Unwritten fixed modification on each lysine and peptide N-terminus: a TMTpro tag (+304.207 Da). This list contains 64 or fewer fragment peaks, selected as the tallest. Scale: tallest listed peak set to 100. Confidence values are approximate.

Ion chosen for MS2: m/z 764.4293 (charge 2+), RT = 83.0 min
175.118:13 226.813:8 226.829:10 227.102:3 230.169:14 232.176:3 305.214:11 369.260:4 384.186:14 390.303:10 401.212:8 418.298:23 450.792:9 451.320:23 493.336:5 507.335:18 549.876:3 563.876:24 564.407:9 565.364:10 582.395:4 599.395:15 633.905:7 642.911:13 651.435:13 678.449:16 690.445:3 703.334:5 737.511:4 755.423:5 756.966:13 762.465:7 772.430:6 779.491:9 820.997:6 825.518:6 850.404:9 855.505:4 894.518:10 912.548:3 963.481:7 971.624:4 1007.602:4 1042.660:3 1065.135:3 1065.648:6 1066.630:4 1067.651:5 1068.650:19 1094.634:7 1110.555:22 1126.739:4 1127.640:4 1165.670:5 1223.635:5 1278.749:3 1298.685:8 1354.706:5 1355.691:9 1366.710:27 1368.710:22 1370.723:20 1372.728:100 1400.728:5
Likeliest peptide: LFIFSSQPER, confident
Mods: only the fixed ones; Elemental formula: C65[13C]7H111N15[15N]2O19; Theoretical neutral mass: 1526.8418 Da; Bonds covered: 7 of 9; Precursor neutral mass: 1526.844 Da; Residues whose order the peaks leave open: S6-Q7, P8-E9
Labelled peaks: y1 (175.118), whole tag (305.214), y3-17 (384.186), a1 (390.303), y3 (401.212), b1 (418.298), b2 (565.364), b3 (678.449), y6 (703.334), prec-18(2+) (755.423), b4 (825.518), y7 (850.404), b5 (912.548), y8 (963.481), y9 (1110.555), b7 (1127.640)
Looks chimeric with: KYLLASLDQSLK, charge 3, m/z 764.48; its peaks: y1 (451.320), y3 (651.435), y4 (779.491), y5 (894.518), y6 (1007.602), y7 (1094.634), b4 (1126.739), y8 (1165.670), y9 (1278.749)

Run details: Digestion protease: trypsin. MS used: Orbitrap Fusion Lumos.